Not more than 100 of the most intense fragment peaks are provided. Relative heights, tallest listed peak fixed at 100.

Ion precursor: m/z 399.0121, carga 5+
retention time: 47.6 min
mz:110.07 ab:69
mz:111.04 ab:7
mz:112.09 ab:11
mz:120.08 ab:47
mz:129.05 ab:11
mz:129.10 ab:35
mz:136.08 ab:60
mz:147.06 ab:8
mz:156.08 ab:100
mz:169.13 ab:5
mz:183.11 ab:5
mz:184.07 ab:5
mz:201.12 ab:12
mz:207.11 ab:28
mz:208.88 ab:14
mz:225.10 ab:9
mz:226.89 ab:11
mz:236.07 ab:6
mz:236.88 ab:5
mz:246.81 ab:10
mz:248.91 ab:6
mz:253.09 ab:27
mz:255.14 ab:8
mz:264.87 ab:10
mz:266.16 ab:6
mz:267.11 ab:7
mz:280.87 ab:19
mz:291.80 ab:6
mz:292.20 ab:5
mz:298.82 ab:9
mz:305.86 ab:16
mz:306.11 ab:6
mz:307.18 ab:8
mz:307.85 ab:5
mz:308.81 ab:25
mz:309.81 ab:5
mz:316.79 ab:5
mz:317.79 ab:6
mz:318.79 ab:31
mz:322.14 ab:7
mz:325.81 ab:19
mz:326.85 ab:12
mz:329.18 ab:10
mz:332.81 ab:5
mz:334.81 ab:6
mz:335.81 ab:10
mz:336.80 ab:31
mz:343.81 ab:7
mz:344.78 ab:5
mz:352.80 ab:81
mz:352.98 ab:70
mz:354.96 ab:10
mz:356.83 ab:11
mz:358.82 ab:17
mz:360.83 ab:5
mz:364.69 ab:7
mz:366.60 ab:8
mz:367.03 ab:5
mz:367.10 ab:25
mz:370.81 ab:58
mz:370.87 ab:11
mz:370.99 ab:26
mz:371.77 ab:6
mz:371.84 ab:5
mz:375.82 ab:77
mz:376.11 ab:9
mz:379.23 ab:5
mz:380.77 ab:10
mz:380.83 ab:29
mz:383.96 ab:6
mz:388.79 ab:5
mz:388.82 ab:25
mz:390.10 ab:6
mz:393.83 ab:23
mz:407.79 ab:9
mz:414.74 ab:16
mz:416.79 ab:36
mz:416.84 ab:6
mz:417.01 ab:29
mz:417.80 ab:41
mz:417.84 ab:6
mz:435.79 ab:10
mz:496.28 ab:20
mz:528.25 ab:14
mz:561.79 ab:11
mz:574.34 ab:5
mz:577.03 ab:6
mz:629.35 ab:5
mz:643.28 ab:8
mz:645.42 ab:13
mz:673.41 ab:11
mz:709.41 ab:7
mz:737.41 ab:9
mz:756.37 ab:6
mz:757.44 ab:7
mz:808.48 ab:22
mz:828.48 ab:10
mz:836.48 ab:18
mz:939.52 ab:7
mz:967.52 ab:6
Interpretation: LDHKFDLMYAKRAFVH
How sure: 99%
PTMs: none; Chemical formula: C93H139N25O22S; Monoisotopic mass: 1990.0247 Da; Error: -0.3 ppm; Matched intensity: 24%; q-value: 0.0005
Peak identities: 156.08 y1 | 255.14 y2 | 629.35 y5 | 757.44 y6 | 379.23 y6²⁺ | 828.48 y7 | 414.74 y7²⁺ | 496.28 y8²⁺ | 561.79 y9²⁺ | 756.37 b6 | 201.12 a2 | 528.25 DHKF internal | 110.07 H immonium | 112.09 R-NH3 immonium | 120.08 F immonium | 136.08 Y immonium

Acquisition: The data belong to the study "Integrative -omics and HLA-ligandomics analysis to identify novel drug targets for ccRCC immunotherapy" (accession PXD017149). In terms of species, the sample is from Homo sapiens. Conditions of this sample: material: tumor tissue; clinical group: clear cell renal cell carcinoma; extract: HLA class II peptides (Tü39 and L243 immunoprecipitation). The experiment did not involve protease digestion of the sample. Acquisition: HCD on LTQ Orbitrap.